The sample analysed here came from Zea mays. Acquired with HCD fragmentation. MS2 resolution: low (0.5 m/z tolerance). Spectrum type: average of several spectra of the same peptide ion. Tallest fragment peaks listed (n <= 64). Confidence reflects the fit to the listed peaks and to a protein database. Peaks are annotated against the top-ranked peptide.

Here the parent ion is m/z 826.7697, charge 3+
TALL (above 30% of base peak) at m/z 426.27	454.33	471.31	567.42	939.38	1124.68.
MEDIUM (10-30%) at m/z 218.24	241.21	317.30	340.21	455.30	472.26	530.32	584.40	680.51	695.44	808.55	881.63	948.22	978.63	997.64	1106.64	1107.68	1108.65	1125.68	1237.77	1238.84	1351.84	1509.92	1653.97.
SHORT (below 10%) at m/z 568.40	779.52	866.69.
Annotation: 218.24 [y2 +AK] | 317.30 [y3 +V] | 454.33 [y4 +H] | 567.42 [y5 +I] | 680.51 [y6 +L] | 881.63 [y8 +NS] | 1124.68 [y10 +QD] | 1237.77 [y11 +I] | 1351.84 [y12 +N] | 1509.92 [y14 +GT] | 1653.97 [y16 +GS] | 948.22 [y18++ +QI] | 471.31 [b5] | 584.40 [b6 +I] | 978.63 [y9-H2O] | 1106.64 [y10-H2O] | 1107.68 [y10-NH3] | 340.21 [b4-H2O] | 695.44 [b7-NH3] | 808.55 [b8-NH3] | 455.30 [y4 iso1] | 472.26 [b5 iso1] | 568.40 [y5 iso1] | 1108.65 [y10-NH3 iso1] | 1125.68 [y10 iso1] | 1238.84 [y11 iso1]
Peptide: GDANIIQIGSGTNIQDNSLIHVAK, 99%
Mods: none
Chemical formula: C105H176N32O37
Calculated mass: 2477.2874 Da
Share of listed intensity explained: 80%
Bonds covered: 13 of 23